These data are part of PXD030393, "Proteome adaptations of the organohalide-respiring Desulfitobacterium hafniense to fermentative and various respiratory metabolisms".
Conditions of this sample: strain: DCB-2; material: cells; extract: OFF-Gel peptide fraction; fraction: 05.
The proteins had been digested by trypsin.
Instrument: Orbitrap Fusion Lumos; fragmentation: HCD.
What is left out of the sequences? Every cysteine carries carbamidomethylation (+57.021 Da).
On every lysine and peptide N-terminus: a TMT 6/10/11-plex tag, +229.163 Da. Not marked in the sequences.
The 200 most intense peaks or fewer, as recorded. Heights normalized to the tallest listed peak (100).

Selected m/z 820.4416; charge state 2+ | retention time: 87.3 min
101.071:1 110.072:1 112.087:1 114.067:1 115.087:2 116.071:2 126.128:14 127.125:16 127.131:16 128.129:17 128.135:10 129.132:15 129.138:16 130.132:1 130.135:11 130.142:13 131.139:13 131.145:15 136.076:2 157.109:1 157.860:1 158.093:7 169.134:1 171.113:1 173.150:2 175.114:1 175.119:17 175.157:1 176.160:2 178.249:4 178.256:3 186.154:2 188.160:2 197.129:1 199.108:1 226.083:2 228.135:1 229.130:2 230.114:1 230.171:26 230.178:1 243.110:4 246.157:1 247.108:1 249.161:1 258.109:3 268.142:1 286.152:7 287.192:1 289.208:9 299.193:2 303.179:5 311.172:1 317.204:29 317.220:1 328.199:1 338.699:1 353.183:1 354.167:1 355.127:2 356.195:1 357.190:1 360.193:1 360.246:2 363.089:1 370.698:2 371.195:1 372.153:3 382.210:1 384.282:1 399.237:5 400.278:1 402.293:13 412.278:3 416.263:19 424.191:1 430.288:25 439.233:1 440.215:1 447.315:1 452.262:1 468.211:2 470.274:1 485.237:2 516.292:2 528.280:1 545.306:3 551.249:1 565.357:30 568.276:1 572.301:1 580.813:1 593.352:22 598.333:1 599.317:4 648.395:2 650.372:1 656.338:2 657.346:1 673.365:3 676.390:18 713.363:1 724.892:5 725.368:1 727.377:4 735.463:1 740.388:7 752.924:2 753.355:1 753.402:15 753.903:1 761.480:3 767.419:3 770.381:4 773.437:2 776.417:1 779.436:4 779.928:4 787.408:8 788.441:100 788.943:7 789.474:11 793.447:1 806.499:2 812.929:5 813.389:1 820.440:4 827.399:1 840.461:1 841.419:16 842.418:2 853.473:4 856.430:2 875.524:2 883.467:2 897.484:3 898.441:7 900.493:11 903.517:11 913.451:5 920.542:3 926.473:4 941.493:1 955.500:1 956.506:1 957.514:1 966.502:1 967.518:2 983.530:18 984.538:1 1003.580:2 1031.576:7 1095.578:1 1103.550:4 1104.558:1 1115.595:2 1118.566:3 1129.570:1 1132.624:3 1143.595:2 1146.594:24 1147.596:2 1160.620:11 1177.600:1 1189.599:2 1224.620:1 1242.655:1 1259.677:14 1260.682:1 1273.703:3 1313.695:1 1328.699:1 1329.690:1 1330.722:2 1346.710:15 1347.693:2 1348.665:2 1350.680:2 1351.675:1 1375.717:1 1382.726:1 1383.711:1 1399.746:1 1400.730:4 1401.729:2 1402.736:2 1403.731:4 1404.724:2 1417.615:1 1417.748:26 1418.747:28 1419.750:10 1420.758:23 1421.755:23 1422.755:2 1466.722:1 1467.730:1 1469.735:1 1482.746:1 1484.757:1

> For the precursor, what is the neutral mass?
By the relation M = (m/z − 1.00728) × 2, M is 1638.869 Da.

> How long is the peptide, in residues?
Number of residues: 12.

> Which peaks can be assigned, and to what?
175.119: y1, 246.157: y2, 303.179: y3, 416.263: y4, 545.306: y5, 673.365: y6, 787.408: y7, 900.493: y8, 317.204: b1, 430.288: b2, 593.352: b3, 740.388: b4, 853.473: b5, 967.518: b6, 1095.578: b7, 1224.620: b8, 157.109: y1-H2O, 158.093: y1-NH3, 229.130: y2-NH3, 286.152: y3-NH3, 399.237: y4-NH3, 528.280: y5-NH3, 656.338: y6-NH3, 770.381: y7-NH3, 883.467: y8-NH3, 983.530: y9-CH4SO, 1146.594: y10-CH4SO, 1259.677: y11-CH4SO, 412.278: b2-H2O, 676.390: b4-CH4SO, 789.474: b5-CH4SO, 903.517: b6-CH4SO, 1031.576: b7-CH4SO, 1160.620: b8-CH4SO, 1273.703: b9-CH4SO, 1330.722: b10-CH4SO, 289.208: a1, 402.293: a2, 565.357: a3, 788.441: prec-CH4SO++, 820.440: prec++, 353.183: internal QEL-H2O, 356.195: internal LNQ, 371.195: internal QEL, 372.153: internal NQE, 424.191: internal LYM[+15.9949], 485.237: internal LNQE, 101.071: imm Q, 112.087: imm R-NH3, 136.076: imm Y, 230.171: intact tag, 126.128: reporter, 127.125: reporter, 127.131: reporter, 128.129: reporter, 128.135: reporter, 129.132: reporter, 129.138: reporter, 130.132: reporter, 130.135: reporter, 130.142: reporter, 131.139: reporter, 131.145: reporter, 657.346: y6-NH3 isotope, 788.943: prec-CH4SO++ isotope, 984.538: y9-CH4SO isotope, 1147.596: y10-CH4SO isotope, 1260.682: y11-CH4SO isotope

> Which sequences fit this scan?
SLYM[+15.9949]LNQELGAR
Confidence: very strong
Lower-ranked matches: none found